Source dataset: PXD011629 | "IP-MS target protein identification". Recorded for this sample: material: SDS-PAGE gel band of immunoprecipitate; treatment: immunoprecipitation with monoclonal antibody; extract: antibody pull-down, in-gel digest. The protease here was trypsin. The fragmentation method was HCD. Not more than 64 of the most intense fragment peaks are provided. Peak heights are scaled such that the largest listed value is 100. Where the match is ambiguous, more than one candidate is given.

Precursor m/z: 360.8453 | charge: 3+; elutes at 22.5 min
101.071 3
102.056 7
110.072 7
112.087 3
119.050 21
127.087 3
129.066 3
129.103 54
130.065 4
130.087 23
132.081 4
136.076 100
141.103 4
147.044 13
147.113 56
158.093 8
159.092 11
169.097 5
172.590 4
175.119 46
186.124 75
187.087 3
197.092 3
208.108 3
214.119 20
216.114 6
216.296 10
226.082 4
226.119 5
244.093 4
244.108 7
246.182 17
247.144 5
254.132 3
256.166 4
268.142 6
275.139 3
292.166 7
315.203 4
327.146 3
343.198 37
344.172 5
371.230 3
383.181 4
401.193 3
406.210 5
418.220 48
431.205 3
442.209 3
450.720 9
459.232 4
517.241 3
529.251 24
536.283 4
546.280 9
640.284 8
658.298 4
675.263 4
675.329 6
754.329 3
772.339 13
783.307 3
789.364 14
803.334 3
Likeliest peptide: YKNEQGWR
ID confidence: 99%
Competing matches: none
Modifications: none; Elemental formula: C48H69N15O14; Cleavages seen: 6 of 7; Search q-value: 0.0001; Observed mass: 1079.514 Da
Annotation:
175.119  y1 +R
418.220  y3 +GW
546.280  y4 +Q
789.364  y6 +NE
459.232  y7^2 +K
292.166  b2 +YK
406.210  b3 +N
158.093  y1-NH3
344.172  y2-NH3
172.590  y2-NH3^2
401.193  y3-NH3
529.251  y4-NH3
658.298  y5-NH3
772.339  y6-NH3
450.720  y7-NH3^2
275.139  b2-NH3
517.241  b4-H2O
216.114  int GW-CO
226.082  int NE-H2O
244.093  int NE
244.108  int GW
101.071  immonium Q
102.056  immonium E
112.087  immonium R-NH3
136.076  immonium Y
159.092  immonium W